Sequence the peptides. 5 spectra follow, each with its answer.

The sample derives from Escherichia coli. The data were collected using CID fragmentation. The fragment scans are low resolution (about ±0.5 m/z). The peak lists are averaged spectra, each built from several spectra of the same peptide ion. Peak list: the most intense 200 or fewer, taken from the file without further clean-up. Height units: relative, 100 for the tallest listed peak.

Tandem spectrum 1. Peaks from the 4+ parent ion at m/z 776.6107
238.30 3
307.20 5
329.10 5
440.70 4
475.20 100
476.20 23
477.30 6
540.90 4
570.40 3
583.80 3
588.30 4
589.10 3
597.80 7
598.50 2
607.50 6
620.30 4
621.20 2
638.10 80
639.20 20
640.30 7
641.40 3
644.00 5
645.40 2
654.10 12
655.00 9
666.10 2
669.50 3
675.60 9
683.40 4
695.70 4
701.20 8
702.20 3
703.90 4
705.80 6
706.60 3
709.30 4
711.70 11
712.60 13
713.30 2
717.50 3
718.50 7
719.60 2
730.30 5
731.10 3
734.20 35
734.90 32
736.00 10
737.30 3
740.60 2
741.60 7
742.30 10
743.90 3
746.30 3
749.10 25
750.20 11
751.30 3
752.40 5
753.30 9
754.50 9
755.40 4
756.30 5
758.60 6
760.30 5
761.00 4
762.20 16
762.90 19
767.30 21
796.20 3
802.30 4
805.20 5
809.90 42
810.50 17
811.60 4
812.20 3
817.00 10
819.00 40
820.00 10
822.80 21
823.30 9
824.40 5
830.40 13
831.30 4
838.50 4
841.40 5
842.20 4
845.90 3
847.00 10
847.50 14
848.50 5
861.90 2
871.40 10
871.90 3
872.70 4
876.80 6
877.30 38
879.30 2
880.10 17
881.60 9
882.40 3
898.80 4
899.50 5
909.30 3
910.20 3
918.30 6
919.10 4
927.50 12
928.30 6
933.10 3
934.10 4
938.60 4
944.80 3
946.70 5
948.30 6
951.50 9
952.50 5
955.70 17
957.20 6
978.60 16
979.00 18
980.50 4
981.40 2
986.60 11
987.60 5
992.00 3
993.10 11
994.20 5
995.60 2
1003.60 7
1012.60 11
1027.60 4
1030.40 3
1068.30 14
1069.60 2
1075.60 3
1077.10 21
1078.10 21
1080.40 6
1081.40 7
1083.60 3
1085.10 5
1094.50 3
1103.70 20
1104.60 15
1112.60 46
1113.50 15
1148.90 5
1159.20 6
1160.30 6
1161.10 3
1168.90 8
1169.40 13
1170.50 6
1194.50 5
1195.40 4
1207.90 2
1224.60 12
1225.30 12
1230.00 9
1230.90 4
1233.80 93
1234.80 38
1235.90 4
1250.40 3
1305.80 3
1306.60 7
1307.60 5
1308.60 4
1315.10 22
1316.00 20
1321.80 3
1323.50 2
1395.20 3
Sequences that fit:
1. VAYDTAHYC(+57.02)LLDTLGC(+57.02)GLEALEYPAC(+57.02)K | 0.99
Mods: carbamidomethylation on C9, carbamidomethylation on C16 and carbamidomethylation on C26; Matched intensity: 43%; Bond coverage: 14 of 26; From protein: 2-methylcitrate dehydratase (prpD, P77243)
Peaks accounted for:
475.20 y4+
476.20 y4+ isotope
638.10 y5+
639.20 y5+ isotope
711.70 b12++
734.20 y13++
753.30 b13-H2O++
762.20 b13++
767.30 y6+
809.90 b14-H2O++
819.00 b14++
847.50 b15++
927.50 b16++
951.50 y8+
952.50 y8+ isotope
955.70 y17++ or b17++
978.60 y25+++
1012.60 b18++
1077.10 b19++
1080.40 y9+
1081.40 b9+
1103.70 b20-H2O++
1112.60 b20++
1169.40 b21++
1194.50 b10+
1195.40 b10+ isotope
1224.60 b22-H2O++
1233.80 b22++
1315.10 b23++

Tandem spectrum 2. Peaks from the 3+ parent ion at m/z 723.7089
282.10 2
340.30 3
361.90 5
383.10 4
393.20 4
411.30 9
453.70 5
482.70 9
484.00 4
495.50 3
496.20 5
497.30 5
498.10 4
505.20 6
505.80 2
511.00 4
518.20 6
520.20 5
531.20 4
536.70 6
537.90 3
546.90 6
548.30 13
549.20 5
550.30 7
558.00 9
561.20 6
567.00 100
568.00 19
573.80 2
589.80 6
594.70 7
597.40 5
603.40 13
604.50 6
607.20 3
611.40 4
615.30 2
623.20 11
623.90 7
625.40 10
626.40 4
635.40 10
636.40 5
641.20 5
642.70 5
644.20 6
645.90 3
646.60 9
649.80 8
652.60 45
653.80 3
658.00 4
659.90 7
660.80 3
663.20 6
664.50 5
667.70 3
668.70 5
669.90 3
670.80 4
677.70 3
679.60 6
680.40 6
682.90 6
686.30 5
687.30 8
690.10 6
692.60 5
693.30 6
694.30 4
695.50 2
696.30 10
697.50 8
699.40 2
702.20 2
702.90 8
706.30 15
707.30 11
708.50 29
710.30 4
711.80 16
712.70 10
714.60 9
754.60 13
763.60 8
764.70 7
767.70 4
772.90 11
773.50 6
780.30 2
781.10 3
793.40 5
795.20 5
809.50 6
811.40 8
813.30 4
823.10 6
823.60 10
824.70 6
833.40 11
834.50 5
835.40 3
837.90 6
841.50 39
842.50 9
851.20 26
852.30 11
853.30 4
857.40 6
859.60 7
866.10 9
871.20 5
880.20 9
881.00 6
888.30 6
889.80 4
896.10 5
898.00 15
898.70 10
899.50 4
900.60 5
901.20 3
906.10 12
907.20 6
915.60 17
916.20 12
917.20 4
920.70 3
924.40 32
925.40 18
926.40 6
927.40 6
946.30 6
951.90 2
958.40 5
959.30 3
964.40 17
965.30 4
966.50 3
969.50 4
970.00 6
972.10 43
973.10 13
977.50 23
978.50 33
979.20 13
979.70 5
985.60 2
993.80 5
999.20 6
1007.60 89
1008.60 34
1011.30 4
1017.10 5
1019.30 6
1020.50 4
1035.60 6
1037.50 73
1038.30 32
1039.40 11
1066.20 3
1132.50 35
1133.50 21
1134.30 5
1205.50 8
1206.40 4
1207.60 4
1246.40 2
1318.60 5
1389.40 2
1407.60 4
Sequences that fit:
1. TLC(+57.02)LHEGIIPALESSHALAH | 0.99
Mods: carbamidomethylation on C3; Matched intensity: 48%; Bond coverage: 15 of 19; From protein: Tryptophan synthase beta chain (trpB, P0A879)
Peaks accounted for:
411.30 y4+
482.70 y9++
548.30 y5+
549.20 y5+ isotope
567.00 y11++
603.40 b11++
623.20 y12++
625.40 b5+
626.40 b5+ isotope
635.40 y6+
636.40 y6+ isotope
652.60 y18+++
708.50 y14++
772.90 y15++
811.40 b7+ or b15++
833.40 y8-H2O+
834.50 y8-H2O+ isotope
841.50 y16++
851.20 y8+
852.30 y8+ isotope
880.20 b16++
898.00 y17++
915.60 b17++
924.40 b8+
925.40 b8+ isotope
964.40 y9+
965.30 y9+ isotope
972.10 b18++
1007.60 b19++
1037.50 b9+
1038.30 b9+ isotope
1132.50 y11+
1133.50 y11+ isotope
1205.50 b11+
1206.40 b11+ isotope
1318.60 b12+

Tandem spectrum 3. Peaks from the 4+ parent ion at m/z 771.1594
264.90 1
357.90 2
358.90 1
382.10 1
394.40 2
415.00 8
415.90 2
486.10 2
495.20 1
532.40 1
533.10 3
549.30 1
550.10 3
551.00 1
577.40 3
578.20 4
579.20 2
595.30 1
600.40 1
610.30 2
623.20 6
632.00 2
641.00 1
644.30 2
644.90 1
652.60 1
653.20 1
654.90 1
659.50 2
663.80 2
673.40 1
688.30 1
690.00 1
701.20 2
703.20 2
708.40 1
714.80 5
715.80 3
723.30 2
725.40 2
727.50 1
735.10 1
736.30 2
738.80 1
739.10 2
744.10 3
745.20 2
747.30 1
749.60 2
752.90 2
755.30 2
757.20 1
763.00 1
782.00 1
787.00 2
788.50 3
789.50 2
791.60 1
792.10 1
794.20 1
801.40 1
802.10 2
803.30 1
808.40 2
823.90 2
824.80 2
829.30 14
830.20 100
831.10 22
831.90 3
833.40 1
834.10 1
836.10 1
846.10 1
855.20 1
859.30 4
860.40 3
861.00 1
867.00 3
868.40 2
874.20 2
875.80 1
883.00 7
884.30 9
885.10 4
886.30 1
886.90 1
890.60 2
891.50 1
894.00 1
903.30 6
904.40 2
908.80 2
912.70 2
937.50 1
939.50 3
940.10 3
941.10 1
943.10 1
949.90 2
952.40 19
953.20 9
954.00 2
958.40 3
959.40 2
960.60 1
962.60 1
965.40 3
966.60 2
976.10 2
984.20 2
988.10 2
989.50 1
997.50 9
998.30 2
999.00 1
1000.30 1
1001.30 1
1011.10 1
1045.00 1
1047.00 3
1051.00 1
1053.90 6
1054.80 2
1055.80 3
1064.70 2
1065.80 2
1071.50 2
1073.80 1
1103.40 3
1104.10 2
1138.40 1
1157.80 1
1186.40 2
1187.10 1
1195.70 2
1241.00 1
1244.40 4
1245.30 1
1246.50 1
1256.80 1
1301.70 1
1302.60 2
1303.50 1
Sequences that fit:
1. QVFGYPGGAVLDIYDALHTVGGIDHVLVR | 0.99
Mods: none; Matched intensity: 38%; Bond coverage: 8 of 28; From protein: Acetolactate synthase isozyme 3 large subunit (ilvI, P00893)
Peaks accounted for:
578.20 b5-NH3+
579.20 b5-NH3+ isotope
744.10 y14++
830.20 y24+++
883.00 y16++
884.30 y25+++
939.50 y17++
952.40 y27+++
958.40 b10-H2O+
959.40 b10-H2O+ isotope
997.50 y18++
1103.40 y20++
1244.40 y24++

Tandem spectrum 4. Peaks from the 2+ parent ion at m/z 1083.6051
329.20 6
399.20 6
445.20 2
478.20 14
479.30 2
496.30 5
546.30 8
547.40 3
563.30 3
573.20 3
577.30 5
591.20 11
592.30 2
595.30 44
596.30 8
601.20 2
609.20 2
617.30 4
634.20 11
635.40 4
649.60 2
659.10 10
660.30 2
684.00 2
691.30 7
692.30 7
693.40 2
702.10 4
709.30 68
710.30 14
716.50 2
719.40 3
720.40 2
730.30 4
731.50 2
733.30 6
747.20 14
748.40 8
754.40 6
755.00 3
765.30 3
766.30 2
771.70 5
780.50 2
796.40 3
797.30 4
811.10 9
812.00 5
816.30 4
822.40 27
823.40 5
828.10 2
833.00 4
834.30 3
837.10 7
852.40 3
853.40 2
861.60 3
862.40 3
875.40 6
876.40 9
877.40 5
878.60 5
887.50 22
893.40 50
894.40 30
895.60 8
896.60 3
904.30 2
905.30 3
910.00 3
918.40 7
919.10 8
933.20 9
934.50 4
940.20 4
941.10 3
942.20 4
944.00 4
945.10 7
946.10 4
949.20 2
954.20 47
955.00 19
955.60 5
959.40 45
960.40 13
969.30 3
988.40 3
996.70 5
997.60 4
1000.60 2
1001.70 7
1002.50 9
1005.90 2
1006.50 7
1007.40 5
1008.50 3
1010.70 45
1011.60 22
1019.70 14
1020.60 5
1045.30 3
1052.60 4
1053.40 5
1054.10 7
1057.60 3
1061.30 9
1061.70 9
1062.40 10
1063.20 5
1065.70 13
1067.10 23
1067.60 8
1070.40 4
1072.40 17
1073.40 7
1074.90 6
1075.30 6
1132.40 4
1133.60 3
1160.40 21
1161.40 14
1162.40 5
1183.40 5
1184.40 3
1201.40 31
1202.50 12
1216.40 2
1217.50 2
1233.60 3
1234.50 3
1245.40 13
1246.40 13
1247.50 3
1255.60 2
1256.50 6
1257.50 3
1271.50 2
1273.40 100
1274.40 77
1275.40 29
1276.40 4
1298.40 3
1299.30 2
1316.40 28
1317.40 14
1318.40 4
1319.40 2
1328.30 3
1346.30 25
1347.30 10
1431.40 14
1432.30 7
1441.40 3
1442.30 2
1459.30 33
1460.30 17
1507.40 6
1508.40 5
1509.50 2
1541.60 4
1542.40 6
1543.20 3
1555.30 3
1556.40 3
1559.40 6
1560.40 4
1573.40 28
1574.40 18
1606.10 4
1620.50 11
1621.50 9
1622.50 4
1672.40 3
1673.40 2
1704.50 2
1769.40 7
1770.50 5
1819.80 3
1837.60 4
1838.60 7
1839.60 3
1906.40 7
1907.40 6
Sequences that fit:
1. RGDYLGATVQVIPHITNAIK | 0.99
Mods: none; Matched intensity: 31%; Bond coverage: 12 of 19; From protein: CTP synthase (pyrG, P0A7E5)
Peaks accounted for:
445.20 y4+
546.30 y5+
547.40 y5+ isotope
634.20 a6+
659.10 y6+
733.30 b7+
796.40 y7+
816.30 b8-H2O+
834.30 b8+
875.40 y8-H2O+
876.40 y8-NH3+
877.40 y8-NH3+ isotope
893.40 y8+
894.40 y8+ isotope
905.30 a9+
933.20 b9+
954.20 b18++
988.40 y9-H2O+
1006.50 y9+
1007.40 y9+ isotope
1010.70 b19++
1061.30 b10+
1160.40 b11+
1161.40 b11+ isotope
1233.60 y11+
1234.50 y11+ isotope
1255.60 b12-H2O+
1256.50 b12-NH3+
1257.50 b12-NH3+ isotope
1273.40 b12+
1274.40 b12+ isotope
1620.50 b15+
1621.50 b15+ isotope

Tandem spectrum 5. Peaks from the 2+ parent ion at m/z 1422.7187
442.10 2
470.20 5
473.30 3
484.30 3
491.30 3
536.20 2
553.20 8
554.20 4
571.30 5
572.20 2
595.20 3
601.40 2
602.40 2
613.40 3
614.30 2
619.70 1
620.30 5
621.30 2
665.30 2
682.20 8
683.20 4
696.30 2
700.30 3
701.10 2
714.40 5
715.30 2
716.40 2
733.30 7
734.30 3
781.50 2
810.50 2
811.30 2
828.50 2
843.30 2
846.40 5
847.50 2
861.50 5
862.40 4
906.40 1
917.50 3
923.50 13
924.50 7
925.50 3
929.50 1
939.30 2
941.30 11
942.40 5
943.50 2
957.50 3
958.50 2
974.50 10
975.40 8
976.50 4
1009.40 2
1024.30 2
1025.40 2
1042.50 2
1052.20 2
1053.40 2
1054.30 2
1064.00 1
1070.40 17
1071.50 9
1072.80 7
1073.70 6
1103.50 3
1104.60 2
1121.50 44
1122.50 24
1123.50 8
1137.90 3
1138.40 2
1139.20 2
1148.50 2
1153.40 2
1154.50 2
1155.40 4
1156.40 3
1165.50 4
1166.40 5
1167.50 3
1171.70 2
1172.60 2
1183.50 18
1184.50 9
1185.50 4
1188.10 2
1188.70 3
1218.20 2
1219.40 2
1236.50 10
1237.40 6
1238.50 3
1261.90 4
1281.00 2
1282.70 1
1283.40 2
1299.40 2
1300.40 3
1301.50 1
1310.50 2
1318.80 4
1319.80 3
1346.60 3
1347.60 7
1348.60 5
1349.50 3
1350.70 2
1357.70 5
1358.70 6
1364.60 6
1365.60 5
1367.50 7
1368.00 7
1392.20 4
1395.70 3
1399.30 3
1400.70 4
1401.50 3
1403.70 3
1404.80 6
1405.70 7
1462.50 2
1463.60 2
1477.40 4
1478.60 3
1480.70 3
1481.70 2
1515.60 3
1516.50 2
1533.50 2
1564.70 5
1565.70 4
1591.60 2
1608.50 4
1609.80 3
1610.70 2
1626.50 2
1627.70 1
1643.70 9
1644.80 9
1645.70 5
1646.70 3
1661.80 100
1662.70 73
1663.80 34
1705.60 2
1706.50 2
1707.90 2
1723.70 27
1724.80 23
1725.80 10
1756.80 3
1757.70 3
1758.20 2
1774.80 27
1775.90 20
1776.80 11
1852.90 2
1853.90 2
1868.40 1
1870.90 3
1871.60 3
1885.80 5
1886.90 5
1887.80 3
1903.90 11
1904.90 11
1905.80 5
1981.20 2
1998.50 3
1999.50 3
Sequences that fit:
1. Q(-17.03)PNFTEKLELPSLQDFGALLEEQSK | 0.99
Mods: cyclisation to pyroglutamate on Q1; Matched intensity: 62%; Bond coverage: 17 of 24; From protein: Pyruvate dehydrogenase E1 component (aceE, P0AFG8)
Peaks accounted for:
442.10 a4+
470.20 b4+
491.30 y4+
553.20 b5-H2O+
571.30 b5+
572.20 b5+ isotope
620.30 y5+
621.30 y5+ isotope
682.20 b6-H2O+
700.30 b6+
733.30 y6+
734.30 y6+ isotope
846.40 y7+
847.50 y7+ isotope
917.50 y8+
923.50 b8-H2O+
941.30 b8+
942.40 b8+ isotope
974.50 y9+
975.40 y9+ isotope
1042.50 a9+
1053.40 b9-NH3+
1054.30 b9-NH3+ isotope
1070.40 b9+
1071.50 b9+ isotope
1103.50 y10-H2O+
1104.60 y10-H2O+ isotope
1121.50 y10+
1122.50 y10+ isotope
1165.50 b10-H2O+
1166.40 b10-NH3+
1167.50 b10-NH3+ isotope
1183.50 b10+
1184.50 b10+ isotope
1236.50 y11+
1237.40 y11+ isotope
1346.60 y12-H2O+
1364.60 y12+
1365.60 y12+ isotope
1367.50 b12+
1480.70 b13+
1481.70 b13+ isotope
1564.70 y14+
1565.70 y14+ isotope
1643.70 y15-H2O+
1644.80 y15-H2O+ isotope
1661.80 y15+
1662.70 y15+ isotope
1723.70 b15+
1724.80 b15+ isotope
1756.80 y16-H2O+
1774.80 y16+
1775.90 y16+ isotope
1870.90 b16+
1903.90 y17+
1904.90 y17+ isotope